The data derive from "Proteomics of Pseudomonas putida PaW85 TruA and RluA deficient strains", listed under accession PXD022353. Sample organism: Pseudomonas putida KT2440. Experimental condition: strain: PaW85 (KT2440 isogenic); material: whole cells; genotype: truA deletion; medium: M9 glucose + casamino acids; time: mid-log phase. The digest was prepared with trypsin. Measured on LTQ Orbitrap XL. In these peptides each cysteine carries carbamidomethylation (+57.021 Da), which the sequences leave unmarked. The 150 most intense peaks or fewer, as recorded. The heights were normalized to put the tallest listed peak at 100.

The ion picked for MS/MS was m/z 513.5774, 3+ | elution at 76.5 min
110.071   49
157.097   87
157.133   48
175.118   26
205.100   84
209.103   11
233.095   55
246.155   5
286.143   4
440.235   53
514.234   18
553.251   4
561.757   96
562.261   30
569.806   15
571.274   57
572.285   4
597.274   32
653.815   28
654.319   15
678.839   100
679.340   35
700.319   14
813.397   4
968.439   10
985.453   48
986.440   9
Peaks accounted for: y1 +R at 175.118; y2 +A at 246.155; y4 +GH at 440.235; y5 +M at 571.274; y5 2+ at 286.143; y6 +E at 700.319; y7 +L at 813.397; y9 +GD at 985.453; y10 2+ +H at 561.757; y11 2+ +A at 597.274; y12 2+ +L at 653.815; b2 +TM at 233.095; b9 at 968.439; y10-NH3 2+ at 553.251; a2 at 205.100; internal AH at 209.103; imm. H at 110.071; y10 2+ M+1 at 562.261; y12 2+ M+1 at 654.319
Candidate: TMLAHGDLEMGHAR
Match probability: 0.99
Mods: none
Precursor error: -1.7 ppm
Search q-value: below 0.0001
Species: Pseudomonas putida